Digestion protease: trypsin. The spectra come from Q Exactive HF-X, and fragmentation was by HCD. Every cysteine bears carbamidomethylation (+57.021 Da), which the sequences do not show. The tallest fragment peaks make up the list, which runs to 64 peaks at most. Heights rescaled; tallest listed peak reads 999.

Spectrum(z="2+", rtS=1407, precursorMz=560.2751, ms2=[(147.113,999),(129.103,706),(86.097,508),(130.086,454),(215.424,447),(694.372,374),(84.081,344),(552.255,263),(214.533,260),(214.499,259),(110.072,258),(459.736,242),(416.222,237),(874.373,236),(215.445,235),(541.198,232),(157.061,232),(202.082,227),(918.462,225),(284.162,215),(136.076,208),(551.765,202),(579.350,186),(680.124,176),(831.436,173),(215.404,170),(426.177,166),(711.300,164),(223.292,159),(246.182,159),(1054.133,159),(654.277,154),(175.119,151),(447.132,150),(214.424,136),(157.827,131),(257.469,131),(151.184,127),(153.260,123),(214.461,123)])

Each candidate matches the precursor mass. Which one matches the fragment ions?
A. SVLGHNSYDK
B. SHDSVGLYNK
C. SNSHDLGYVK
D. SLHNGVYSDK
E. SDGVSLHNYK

Choose C, SNSHDLGYVK. b and y ion matches: 1 for A, 1 for B, 14 for C, 1 for D and 1 for E.

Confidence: secure, 99%
Peak identities: y1 (147.113) | y1-H2O (129.103) | immonium L/I (86.097) | y1-NH3 (130.086) | y6 (694.372) | immonium K-NH3 (84.081) | immonium H (110.072) | y8(2+) (459.736) | y7(2+) (416.222) | b8 (874.373) | b5 (541.198) | b2 (202.082) | y8 (918.462) | immonium Y (136.076) | p-NH3(2+) (551.765) | y5 (579.350) | y7 (831.436) | b4 (426.177) | b7 (711.300) | y2 (246.182) | b6 (654.277)